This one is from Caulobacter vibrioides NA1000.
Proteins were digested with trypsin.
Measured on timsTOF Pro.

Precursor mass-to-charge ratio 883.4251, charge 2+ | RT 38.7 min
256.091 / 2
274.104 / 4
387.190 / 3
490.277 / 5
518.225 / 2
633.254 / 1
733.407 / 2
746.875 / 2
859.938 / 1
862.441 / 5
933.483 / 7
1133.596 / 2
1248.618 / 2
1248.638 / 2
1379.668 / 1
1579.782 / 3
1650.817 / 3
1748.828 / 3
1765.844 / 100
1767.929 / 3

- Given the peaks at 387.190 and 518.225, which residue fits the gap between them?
  The gap comes to 131.035. The residue that fits is methionine (M), residue mass 131.040.

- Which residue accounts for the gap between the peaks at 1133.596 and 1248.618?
  The match is aspartate (D): gap 115.022, residue mass 115.027.

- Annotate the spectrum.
  y4 = 490.28; y6 = 733.41; y7 = 862.44; y8 = 933.48; y10 = 1133.60; y11 = 1248.62; y12 = 1379.67; y13(2+) = 746.88; y14 = 1579.78; y15 = 1650.82; b3 = 274.10; b4 = 387.19; b5 = 518.23; b6 = 633.25; b3-18 = 256.09; precursor = 1765.84

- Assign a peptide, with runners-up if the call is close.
  DASLMDSLAEKDALMR
Conf.: 99%
Other possibilities: nothing close

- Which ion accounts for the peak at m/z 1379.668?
  The peak at m/z 1379.668 is the ion y12, which here means the last 12 residues (MDSLAEKDALMR), charge 1+.

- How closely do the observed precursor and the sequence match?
  Taking 883.4266 as the calculated m/z, the error equals -1.7 ppm.